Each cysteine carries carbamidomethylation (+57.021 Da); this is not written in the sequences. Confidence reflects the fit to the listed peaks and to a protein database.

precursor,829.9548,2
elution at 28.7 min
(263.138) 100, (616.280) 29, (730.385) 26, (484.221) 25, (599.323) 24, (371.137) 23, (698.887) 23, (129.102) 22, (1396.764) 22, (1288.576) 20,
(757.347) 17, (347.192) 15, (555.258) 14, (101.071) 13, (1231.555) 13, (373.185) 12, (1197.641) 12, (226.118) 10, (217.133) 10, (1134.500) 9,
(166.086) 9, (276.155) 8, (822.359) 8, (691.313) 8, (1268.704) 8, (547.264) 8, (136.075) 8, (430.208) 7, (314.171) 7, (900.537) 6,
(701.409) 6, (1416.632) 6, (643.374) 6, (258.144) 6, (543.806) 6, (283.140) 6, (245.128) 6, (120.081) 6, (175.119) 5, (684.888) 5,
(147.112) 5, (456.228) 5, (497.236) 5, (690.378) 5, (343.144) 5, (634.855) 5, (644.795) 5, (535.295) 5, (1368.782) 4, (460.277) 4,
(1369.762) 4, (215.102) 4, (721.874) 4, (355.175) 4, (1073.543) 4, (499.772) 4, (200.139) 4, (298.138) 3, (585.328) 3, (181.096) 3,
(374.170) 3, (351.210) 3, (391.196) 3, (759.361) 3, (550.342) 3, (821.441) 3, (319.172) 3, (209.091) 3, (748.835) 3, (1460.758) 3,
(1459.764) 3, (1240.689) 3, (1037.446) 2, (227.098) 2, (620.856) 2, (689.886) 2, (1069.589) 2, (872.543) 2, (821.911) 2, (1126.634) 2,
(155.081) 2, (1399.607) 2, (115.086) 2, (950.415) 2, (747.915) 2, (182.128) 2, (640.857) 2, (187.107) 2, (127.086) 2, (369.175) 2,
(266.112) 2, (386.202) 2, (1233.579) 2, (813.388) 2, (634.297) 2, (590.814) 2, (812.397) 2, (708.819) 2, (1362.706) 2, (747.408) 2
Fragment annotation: {"y2": 263.14, "y14 2+": 730.39, "b14 2+": 698.89, "b14": 1396.76, "immonium Q": 101.07, "y3-H2O": 373.19, "y1": 166.09, "b13": 1268.70, "b9": 900.54, "y2-H2O": 245.13, "immonium F": 120.08, "int. PEAAQ": 497.24, "b14-NH3 2+": 690.38, "b13 2+": 634.86, "y14-NH3 2+": 721.87, "b2": 200.14, "int. PEA": 298.14, "y3-NH3": 374.17, "int. PPR": 351.21, "y3": 391.20, "y7": 759.36, "b5": 550.34, "precursor-NH3 2+": 821.44, "y14 iso1": 1460.76, "y14": 1459.76, "b14-H2O 2+": 689.89, "a9": 872.54, "b11": 1126.63, "b15 2+ iso1": 747.92, "b2-H2O": 182.13, "int. PEAA": 369.18, "y13": 1362.71, "b15 2+": 747.41}
Best match: KAPPRPGPVPEAAQPF, 99%
Elemental formula: C77H119N21O20 | Mass error: +0.6 ppm | Intensity explained: 39% | Bond coverage: 8 of 15 | Neutral mass: 1657.895 Da

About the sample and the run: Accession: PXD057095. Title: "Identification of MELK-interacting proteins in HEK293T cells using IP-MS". The analysed material came from Homo sapiens. Conditions of this sample: strain: HEK293T; material: cell lysate; extract: anti-FLAG immunoprecipitate, 3×FLAG peptide eluate; time: 48 h after transfection. Proteolytic enzyme: trypsin. The measurements used Q Exactive HF as the mass spectrometer and HCD for fragmentation.